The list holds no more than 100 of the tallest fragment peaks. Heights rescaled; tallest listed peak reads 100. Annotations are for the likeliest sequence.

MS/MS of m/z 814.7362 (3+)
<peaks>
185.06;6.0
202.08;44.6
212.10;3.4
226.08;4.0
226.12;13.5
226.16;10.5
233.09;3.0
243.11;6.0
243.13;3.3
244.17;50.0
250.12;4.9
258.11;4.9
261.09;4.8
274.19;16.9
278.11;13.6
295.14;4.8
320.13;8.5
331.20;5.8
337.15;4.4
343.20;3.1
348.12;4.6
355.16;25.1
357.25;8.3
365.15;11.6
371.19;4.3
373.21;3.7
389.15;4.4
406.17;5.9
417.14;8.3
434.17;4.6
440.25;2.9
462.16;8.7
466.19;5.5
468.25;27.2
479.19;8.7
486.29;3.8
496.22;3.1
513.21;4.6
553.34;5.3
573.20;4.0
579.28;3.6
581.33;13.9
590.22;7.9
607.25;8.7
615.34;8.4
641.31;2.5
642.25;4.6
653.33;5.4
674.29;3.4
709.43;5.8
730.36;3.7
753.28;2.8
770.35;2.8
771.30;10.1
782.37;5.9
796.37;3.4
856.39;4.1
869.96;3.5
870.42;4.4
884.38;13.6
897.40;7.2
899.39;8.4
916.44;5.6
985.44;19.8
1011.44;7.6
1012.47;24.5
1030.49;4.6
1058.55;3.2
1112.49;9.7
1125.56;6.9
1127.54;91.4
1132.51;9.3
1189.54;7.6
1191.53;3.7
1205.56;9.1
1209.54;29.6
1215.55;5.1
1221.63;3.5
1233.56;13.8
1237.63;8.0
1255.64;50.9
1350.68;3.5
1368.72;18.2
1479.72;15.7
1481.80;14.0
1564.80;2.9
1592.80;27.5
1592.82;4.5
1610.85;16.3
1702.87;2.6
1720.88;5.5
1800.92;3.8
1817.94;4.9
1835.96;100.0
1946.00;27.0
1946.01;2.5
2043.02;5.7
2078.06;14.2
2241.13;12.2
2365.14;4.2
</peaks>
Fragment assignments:
y2 244.17
y3 357.25
y4 486.29
y5 615.34
y6 730.36
y7 916.44
y8 1030.49
y9 1127.54
y10 1255.64
y11 1368.72
y12 1481.80
y13 1610.85
y14++ 869.96
y15 1835.96
y17 2078.06
y18 2241.13
b2 202.08
b3 365.15
b4 479.19
b5 607.25
y2-H2O 226.16
y8-H2O 1012.47
y10-H2O 1237.63
y14-H2O 1720.88
y15-H2O 1817.94
y16-H2O 1946.00
b2-NH3 185.06
b3-NH3 348.12
b4-NH3 462.16
b5-NH3 590.22
a3 337.15
internal PN 212.10
internal QP 226.12
internal NQ 243.11
internal EL 243.13
internal NY-CO 250.12
internal QE 258.11
internal NY 278.11
internal PQE 355.16
internal QEL 371.19
internal YNQ 406.17
internal PQEL 468.25
internal PNWD 513.21
internal PQELI 581.33
internal PNWDE 642.25
internal PQELIK 709.43
internal PNWDEE 771.30
Likeliest peptide: SNYNQPQELIKPNWDEELPK
How sure: 0.99
Mods: none | Chemical formula: C109H164N28O36 | Theoretical neutral mass: 2441.1863 Da | Error: +0.2 ppm | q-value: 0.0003 | Species: Saccharomyces cerevisiae

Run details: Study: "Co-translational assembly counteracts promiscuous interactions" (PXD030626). Species of origin: Saccharomyces cerevisiae. Conditions of this sample: material: affinity pull-down eluate. Digest: trypsin. MS/MS acquired on Orbitrap Fusion Lumos. Fragment m/z values are singly charged equivalents where a charge could be assigned, and as recorded otherwise.